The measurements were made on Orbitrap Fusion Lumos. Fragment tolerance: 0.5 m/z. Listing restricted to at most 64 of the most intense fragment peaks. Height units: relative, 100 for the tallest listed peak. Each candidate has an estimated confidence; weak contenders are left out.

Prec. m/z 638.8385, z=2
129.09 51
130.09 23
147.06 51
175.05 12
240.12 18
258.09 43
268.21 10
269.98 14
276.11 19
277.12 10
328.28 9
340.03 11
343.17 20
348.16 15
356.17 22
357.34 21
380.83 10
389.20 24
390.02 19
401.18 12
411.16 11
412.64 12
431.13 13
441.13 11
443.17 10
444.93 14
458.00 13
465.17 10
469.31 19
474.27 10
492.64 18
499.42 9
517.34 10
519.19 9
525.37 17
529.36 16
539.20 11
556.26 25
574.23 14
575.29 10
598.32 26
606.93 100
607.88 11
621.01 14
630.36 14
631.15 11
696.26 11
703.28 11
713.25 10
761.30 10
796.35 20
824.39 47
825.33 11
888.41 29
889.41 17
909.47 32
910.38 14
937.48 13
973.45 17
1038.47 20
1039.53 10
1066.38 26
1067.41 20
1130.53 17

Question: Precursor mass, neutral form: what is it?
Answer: Neutral mass = 2 × (m/z − 1.00728) = 1275.662 Da.

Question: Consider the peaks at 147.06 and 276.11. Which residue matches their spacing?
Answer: Difference 129.05, in line with glutamate (E) (residue mass 129.04).

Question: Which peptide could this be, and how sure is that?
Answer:
- RAQISM(+15.99)GQLEK (confidence 99%)

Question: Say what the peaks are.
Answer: 129.09 a1, 147.06 y1, 258.09 y2-H2O, 276.11 y2, 356.17 b3, 389.20 y3, 469.31 b4, 517.34 y4, 525.37 y9(2+), 539.20 b5-NH3, 556.26 b5, 574.23 y5, 703.28 b6, 888.41 b8, 889.41 b8 M+1, 973.45 a9, 1130.53 b10

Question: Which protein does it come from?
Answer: Carbonic anhydrase 14 (Ca14, Q9WVT6), residues 233 to 243.

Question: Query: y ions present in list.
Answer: y1, y2, y3, y4, y5 and y9.

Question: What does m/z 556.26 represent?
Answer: The signal at m/z 556.26 is annotated b5: the first 5 residues (RAQIS), charge 1+.

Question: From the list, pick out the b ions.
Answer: b3, b4, b5, b6, b8 and b10.